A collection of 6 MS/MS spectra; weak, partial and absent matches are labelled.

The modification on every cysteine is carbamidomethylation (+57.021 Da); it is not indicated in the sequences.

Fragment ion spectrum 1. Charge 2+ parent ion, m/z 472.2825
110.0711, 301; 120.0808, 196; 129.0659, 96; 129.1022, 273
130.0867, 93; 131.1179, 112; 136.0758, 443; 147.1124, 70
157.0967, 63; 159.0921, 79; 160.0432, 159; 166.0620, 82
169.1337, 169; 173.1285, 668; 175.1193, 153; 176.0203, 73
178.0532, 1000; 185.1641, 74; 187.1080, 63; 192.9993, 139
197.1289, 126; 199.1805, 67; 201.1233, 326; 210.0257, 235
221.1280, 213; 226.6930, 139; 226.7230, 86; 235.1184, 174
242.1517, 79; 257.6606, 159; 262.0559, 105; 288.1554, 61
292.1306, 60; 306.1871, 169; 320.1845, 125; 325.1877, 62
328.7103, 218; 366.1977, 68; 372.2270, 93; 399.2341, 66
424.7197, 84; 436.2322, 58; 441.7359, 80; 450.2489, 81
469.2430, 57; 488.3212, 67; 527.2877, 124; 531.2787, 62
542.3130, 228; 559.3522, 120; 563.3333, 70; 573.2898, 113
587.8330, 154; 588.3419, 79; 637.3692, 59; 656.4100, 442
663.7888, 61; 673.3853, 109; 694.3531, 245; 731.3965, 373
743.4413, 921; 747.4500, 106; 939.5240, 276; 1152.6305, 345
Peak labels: [(175.1193, "y1 +R"), (488.3212, "y4 +LIS"), (559.3522, "y5 +A"), (656.4100, "y6 +P"), (328.7103, "y6++"), (743.4413, "y7 +S"), (372.2270, "y7++"), (201.1233, "b2 +TV"), (288.1554, "b3 +S"), (173.1285, "a2")]
Ranking: {"TVSPALISR": "75%", "another sequence or form": "25%"}
Measured neutral mass: 942.550 Da

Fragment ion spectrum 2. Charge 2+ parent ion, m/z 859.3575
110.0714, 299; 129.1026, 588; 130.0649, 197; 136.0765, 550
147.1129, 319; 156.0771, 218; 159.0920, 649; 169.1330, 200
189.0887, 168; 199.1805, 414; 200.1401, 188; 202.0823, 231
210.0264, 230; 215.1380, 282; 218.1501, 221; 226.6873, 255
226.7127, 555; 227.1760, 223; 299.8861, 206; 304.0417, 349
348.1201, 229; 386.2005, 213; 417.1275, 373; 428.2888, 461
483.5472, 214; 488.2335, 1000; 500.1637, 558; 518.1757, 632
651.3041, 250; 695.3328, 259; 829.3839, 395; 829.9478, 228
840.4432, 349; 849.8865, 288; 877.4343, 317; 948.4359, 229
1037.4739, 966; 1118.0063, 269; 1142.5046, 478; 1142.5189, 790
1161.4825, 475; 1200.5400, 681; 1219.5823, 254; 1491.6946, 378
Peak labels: -
Ranking: none found
Measured neutral mass: 1716.700 Da

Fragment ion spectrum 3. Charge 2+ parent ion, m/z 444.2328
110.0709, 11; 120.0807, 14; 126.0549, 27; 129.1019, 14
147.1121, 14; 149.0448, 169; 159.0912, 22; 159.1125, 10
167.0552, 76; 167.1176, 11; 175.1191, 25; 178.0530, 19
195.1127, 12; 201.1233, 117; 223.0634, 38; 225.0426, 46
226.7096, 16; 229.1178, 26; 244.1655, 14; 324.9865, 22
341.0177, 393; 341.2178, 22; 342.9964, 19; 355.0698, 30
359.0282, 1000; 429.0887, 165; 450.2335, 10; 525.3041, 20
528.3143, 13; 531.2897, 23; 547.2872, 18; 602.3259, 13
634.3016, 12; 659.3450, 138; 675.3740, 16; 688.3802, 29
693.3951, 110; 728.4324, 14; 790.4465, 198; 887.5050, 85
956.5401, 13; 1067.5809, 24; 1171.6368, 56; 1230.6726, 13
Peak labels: [(175.1191, "y1 +R"), (531.2897, "y4 +QLD"), (602.3259, "y5 +A"), (659.3450, "y6 +G"), (229.1178, "b2 +DL"), (201.1233, "a2")]
Ranking: {"DLGAQLDR": "65%", "another sequence or form": "35%"}
Measured neutral mass: 886.451 Da

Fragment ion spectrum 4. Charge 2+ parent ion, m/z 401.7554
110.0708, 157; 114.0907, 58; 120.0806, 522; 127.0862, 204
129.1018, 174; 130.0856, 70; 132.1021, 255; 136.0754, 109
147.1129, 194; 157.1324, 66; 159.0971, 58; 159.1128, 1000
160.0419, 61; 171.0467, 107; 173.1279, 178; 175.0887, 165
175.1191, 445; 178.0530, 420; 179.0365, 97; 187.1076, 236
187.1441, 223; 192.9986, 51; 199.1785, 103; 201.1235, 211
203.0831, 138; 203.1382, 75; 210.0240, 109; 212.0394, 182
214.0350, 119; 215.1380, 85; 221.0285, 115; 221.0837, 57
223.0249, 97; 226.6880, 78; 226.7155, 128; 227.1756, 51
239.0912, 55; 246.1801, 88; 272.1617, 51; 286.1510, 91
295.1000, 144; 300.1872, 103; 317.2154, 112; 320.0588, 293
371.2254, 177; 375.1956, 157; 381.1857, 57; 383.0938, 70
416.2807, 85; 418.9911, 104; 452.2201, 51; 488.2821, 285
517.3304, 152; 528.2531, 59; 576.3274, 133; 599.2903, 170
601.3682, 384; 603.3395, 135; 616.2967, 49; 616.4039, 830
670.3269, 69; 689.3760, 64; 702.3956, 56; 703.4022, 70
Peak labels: [(147.1129, "y1 +K"), (246.1801, "y2 +V"), (317.2154, "y3 +A"), (416.2807, "y4 +V"), (517.3304, "y5 +T"), (616.4039, "y6 +V"), (187.1076, "b2 +SV"), (129.1018, "y1-H2O"), (130.0856, "y1-NH3"), (300.1872, "y3-NH3"), (159.1128, "a2"), (272.1617, "internal TVA"), (371.2254, "internal VTVA")]
Ranking: {"SVVTVAVK": "90%"}
Modifications: none | Bonds covered: 6 of 7 | Protein: Zinc finger protein 638 (ZNF638, Q14966) | Location: 818-825 | Taxon: Homo sapiens | Measured neutral mass: 801.496 Da | Residues whose order the peaks leave open: S1-V2

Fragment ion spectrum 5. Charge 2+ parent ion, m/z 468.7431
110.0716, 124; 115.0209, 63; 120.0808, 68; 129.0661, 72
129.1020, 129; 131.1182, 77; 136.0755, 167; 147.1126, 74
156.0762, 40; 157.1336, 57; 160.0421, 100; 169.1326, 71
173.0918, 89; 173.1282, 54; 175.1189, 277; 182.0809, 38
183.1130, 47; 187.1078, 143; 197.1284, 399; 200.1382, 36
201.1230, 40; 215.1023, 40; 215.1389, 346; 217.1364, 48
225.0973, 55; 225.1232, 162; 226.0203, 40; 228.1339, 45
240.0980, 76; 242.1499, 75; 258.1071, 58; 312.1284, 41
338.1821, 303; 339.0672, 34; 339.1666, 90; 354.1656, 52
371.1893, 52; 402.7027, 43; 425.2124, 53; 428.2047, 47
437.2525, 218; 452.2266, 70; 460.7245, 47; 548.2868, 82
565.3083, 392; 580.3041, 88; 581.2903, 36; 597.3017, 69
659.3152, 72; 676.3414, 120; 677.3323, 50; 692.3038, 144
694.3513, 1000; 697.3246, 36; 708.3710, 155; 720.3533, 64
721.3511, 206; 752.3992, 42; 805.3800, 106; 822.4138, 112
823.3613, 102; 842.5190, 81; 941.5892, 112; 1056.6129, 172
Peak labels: [(175.1189, "y1 +R"), (338.1821, "y2 +Y"), (437.2525, "y3 +V"), (565.3083, "y4 +Q"), (694.3513, "y5 +E"), (548.2868, "y4-NH3"), (676.3414, "y5-H2O"), (339.1666, "y5-NH3++"), (225.1232, "b2-H2O"), (354.1656, "b3-H2O"), (581.2903, "b5-H2O"), (215.1389, "a2"), (200.1382, "internal QV-CO"), (228.1339, "internal QV"), (240.0980, "internal EQ-H2O"), (258.1071, "internal EQ"), (371.1893, "internal IEQ"), (136.0755, "Imm-Y")]
Ranking: {"EIEQVYR": "95%"}
Modifications: none | Bonds covered: 5 of 6 | Protein: Periphilin-1 (PPHLN1, Q8NEY8) | Location: 300-306 | Taxon: Homo sapiens | Measured neutral mass: 935.472 Da | Residues whose order the peaks leave open: E1-I2

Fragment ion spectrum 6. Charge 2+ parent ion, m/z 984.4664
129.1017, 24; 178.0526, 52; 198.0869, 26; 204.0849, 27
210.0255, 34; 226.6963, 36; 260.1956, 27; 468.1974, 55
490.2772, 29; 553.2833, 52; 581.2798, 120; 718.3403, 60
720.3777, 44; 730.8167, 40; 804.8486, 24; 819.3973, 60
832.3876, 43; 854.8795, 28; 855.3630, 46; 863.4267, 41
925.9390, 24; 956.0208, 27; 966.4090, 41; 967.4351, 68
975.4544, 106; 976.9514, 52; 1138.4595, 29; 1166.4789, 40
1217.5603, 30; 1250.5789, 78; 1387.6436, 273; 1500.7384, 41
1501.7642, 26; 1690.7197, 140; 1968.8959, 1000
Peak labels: [(260.1956, "y2 +LK"), (720.3777, "y6"), (1250.5789, "y10"), (1387.6436, "y11 +H"), (1500.7384, "y12 +I"), (819.3973, "y13++ +H"), (468.1974, "b4"), (581.2798, "b5 +I"), (718.3403, "b6 +H"), (832.3876, "b7 +N"), (854.8795, "b14++"), (129.1017, "y1-H2O"), (730.8167, "b12-H2O++"), (1690.7197, "b14-H2O"), (553.2833, "a5"), (975.4544, "precursor-H2O++")]
Ranking: {"GWSHIHNTWETEETLK": "90%"}
Modifications: none | Bonds covered: 7 of 15 | Protein: Chromodomain-helicase-DNA-binding protein 1 (CHD1, O14646) | Location: 324-339 | Taxon: Homo sapiens | Measured neutral mass: 1966.918 Da | Residues whose order the peaks leave open: G1-S3, T8-E10, T11-T14, L15-K16

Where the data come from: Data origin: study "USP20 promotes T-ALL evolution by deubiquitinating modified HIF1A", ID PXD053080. The sample was taken from Homo sapiens. The proteins had been digested by trypsin. The mass spectrometer used for acquisition was Orbitrap Exploris 480. Where isotope peaks gave a fragment's charge, it was converted to its singly charged m/z.